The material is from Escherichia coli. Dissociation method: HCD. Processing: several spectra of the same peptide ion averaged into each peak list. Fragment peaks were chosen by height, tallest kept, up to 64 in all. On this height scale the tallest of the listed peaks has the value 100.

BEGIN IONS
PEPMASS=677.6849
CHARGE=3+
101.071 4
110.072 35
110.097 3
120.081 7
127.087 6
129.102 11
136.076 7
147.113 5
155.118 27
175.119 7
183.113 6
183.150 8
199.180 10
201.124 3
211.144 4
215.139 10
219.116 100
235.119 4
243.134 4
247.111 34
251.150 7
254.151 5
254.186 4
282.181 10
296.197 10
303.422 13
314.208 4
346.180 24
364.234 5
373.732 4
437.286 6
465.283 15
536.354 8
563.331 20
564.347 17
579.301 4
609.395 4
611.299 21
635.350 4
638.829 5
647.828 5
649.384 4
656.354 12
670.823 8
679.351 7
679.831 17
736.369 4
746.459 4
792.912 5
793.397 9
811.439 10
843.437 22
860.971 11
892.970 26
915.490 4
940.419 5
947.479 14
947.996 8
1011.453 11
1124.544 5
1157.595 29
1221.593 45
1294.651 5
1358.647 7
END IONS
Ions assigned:
a2	219.12
y11	1221.59
immonium H	110.07
b2	247.11
y11-CH4SO	1157.60
y16(2+)	892.97
b3	346.18
y15(2+)	843.44
y11(2+)	611.30
y5	563.33
y12(2+)	679.83
int TLIH	465.28
parent-CH4SO(3+)	656.35
y16-CH4SO(2+)	860.97
y9	1011.45
b3-CH4SO	282.18
y15-CH4SO(2+)	811.44
int VTL-H2O	296.20
int TL	215.14
y12-H2O(2+)	670.82
int PI-CO	183.15
int IH	251.15
immonium F	120.08
y12	1358.65
b2-CH4SO	183.11
y14(2+)	792.91
y12-CH4SO(2+)	647.83
y12-CH4SO	1294.65
y8	940.42
int LIH	364.23
y10	1124.54
b6-CH4SO	609.40
y11-CH4SO(2+)	579.30
int VTL	314.21
int PI	211.14
int HP	235.12
y13(2+)	736.37
b7-CH4SO	746.46
int VT	201.12
Top candidate: M(ox)VVTLIHPIAM(ox)DDGLRFA
Probability correct: 0.99
Modified residues: oxidation on M1 and oxidation on M11
Calculated monoisotopic mass: 2030.0329 Da
Intensity explained: 74%
Bond coverage: 10 of 17